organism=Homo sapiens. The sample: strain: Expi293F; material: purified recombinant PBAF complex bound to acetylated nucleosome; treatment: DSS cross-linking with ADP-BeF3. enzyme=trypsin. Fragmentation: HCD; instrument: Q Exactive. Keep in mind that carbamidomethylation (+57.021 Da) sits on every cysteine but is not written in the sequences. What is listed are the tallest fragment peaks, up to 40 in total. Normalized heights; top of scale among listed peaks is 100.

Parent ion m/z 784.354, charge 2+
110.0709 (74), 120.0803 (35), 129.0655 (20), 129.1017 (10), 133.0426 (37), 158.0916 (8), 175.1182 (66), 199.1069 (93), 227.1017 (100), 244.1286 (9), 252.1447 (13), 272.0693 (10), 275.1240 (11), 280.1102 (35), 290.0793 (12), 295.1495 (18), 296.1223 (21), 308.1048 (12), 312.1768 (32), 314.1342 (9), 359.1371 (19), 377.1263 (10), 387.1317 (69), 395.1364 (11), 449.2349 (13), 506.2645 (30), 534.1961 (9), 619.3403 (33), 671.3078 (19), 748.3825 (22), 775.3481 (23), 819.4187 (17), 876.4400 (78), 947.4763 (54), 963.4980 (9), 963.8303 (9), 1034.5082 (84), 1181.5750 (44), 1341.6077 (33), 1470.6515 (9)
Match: PECFSAGAEIGHHR
Confidence: firm
Close rivals: -
Formula: C66H98N22O21S
Calculated monoisotopic mass: 1566.6998 Da
Matched intensity: 91%
Protein: Transcriptional adapter 2-beta (TADA2B, Q86TJ2)
Residues: 33-46
Taxon: Homo sapiens
Precursor neutral mass: 1566.693 Da
Termini: one end was not made by the enzyme
Ion assignments:
mz,ion
110.0709,immonium H
120.0803,immonium F
129.0655,AG internal
133.0426,immonium C(cam)
158.0916,y1-NH3
175.1182,y1
199.1069,a2
227.1017,b2
272.0693,EC-H2O internal
275.1240,HH internal
280.1102,CF-CO internal
290.0793,EC internal
295.1495,y2-NH3
308.1048,CF internal
312.1768,y2
359.1371,a3
377.1263,CFS-H2O internal
387.1317,b3
395.1364,CFS internal
449.2349,y3
534.1961,b4
619.3403,y5
671.3078,y12++
748.3825,y6
775.3481,precursor-H2O++
819.4187,y7
876.4400,y8
947.4763,y9
1034.5082,y10
1181.5750,y11
1341.6077,y12
1470.6515,y13